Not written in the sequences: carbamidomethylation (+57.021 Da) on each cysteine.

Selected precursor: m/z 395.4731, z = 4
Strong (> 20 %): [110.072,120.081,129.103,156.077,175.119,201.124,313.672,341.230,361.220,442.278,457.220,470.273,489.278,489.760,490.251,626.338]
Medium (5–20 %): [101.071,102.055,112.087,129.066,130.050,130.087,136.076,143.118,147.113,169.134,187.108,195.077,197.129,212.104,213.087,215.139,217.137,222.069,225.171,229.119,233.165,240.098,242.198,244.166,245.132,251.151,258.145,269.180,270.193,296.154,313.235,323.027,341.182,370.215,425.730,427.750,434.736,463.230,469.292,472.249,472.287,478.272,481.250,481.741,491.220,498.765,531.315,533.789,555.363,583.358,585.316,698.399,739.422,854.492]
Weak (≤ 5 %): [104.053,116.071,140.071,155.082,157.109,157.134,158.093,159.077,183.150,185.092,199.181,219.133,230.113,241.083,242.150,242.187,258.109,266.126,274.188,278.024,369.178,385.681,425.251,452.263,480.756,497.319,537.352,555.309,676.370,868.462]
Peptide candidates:
1. RLAEIQELHQSVR: near certain
Elemental formula: C67H115N23O21 | Precursor mass error: -0.3 ppm | Bond coverage: 11 of 12 | Neutral mass: 1577.863 Da | Stretches of unproven order: R1-L2
Ion assignments: y1 at 175.119 | y2 at 274.188 | y3 at 361.220 | y4 at 489.278 | y5 at 626.338 | y5^2+ at 313.672 | y6 at 739.422 | y6^2+ at 370.215 | y7 at 868.462 | y7^2+ at 434.736 | y8^2+ at 498.765 | y9^2+ at 555.309 | b2 at 270.193 | b3 at 341.230 | b4 at 470.273 | b5 at 583.358 | y1-H2O at 157.109 | y1-NH3 at 158.093 | y4-NH3 at 472.249 | y7-H2O^2+ at 425.730 | y8-H2O^2+ at 489.760 | y8-NH3^2+ at 490.251 | b4-H2O at 452.263 | a2 at 242.198 | a3 at 313.235 | a4 at 442.278 | a5 at 555.363 | internal-SV at 187.108 | internal-QE-CO at 230.113 | internal-QE-H2O at 240.098 | internal-IQ at 242.150 | internal-LH at 251.151 | internal-QE at 258.109 | internal-HQ at 266.126 | imm. Q at 101.071 | imm. E at 102.055 | imm. H at 110.072 | imm. R-NH3 at 112.087

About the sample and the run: The sample derives from Homo sapiens. Conditions of this sample: material: bladder tissue; method: LC-MS/MS, Q Exactive HF. Proteins were proteolysed with trypsin. Fragmentation | HCD.